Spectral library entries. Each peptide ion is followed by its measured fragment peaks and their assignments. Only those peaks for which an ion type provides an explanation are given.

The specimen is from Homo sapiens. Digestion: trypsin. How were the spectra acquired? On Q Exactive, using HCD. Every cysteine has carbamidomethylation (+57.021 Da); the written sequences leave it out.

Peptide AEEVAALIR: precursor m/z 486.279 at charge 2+
102.056 / 32% (imm E)
158.093 / 13% (y1-NH3+)
173.093 / 93% (a2+)
175.119 / 80% (y1+)
201.088 / 92% (b2+)
271.179 / 12% (y2-NH3+)
330.129 / 27% (b3+)
371.192 / 10% (int(EVAA))
401.288 / 11% (y3+)
472.327 / 45% (y4+)
543.362 / 100% (y5+)
642.434 / 62% (y6+)
771.474 / 84% (y7+)
Confidence in the match: near certain

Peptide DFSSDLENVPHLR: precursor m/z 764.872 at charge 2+
110.072 / 9% (imm H)
120.081 / 18% (imm F)
175.120 / 23% (y1+)
229.118 / 5% (int(DL))
235.108 / 67% (a2+)
243.134 / 2% (int(LE))
263.103 / 28% (b2+)
272.088 / 8% (int(SSD-H2O))
288.204 / 7% (y2+)
290.098 / 11% (int(SSD))
332.125 / 8% (b3-H2O+)
348.204 / 2% (int(PHL))
350.136 / 3% (b3+)
357.179 / 2% (int(LEN))
358.162 / 3% (int(DLE))
419.160 / 6% (b4-H2O+)
425.261 / 3% (y3+)
505.290 / 7% (y4-NH3+)
522.317 / 100% (y4+)
534.184 / 3% (b5-H2O+)
552.198 / 6% (b5+)
621.383 / 13% (y5+)
718.398 / 3% (y6-NH3+)
735.430 / 26% (y6+)
864.472 / 31% (y7+)
960.530 / 2% (y8-NH3+)
977.558 / 13% (y8+)
1092.574 / 11% (y9+)
1179.613 / 8% (y10+)
1266.650 / 9% (y11+)
Confidence in the match: near certain

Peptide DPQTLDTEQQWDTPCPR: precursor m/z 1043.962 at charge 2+
101.072 / 73% (imm Q)
175.120 / 19% (y1+)
185.094 / 42% (a2+)
272.174 / 21% (y2+)
323.141 / 20% (b3-H2O+)
341.146 / 13% (b3+)
424.188 / 62% (b4-H2O+)
442.195 / 74% (b4+)
529.256 / 100% (y4+)
537.271 / 20% (b5-H2O+)
630.303 / 89% (y5+)
745.347 / 51% (y6+)
931.423 / 56% (y7+)
1187.549 / 18% (y9+)
1188.561 / 21% (y9+ isotope)
1316.584 / 17% (y10+)
1532.642 / 17% (y12+)
Confidence in the match: near certain

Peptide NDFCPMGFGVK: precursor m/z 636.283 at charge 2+
120.081 / 71% (imm F)
129.103 / 45% (y1-H2O+)
130.087 / 31% (y1-NH3+)
133.043 / 17% (imm C(cam))
147.113 / 51% (y1+)
202.083 / 18% (a2+)
230.078 / 50% (b2+)
303.203 / 7% (y3+)
360.119 / 5% (b3-NH3+)
377.148 / 33% (b3+)
450.270 / 12% (y4+)
507.292 / 33% (y5+)
589.282 / 15% (int(PMGFGV))
638.336 / 5% (y6+)
735.388 / 100% (y7+)
895.425 / 29% (y8+)
1042.484 / 11% (y9+)
Confidence in the match: near certain